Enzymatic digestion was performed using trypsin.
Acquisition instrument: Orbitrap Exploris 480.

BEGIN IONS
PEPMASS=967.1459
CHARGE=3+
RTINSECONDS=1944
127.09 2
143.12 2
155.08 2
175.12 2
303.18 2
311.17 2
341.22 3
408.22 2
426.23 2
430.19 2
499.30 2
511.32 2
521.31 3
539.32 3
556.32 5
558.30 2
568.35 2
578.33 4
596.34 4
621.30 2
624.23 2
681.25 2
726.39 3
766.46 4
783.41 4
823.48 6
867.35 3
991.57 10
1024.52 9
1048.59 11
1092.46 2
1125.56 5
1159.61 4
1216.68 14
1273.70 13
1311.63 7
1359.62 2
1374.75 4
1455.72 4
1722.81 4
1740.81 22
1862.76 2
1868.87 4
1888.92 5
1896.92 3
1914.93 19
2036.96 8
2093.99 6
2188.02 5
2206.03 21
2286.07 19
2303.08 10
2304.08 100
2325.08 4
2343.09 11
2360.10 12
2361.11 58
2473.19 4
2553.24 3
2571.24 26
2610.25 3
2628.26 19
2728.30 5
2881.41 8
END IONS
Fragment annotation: no assignments
Leading candidate: unidentified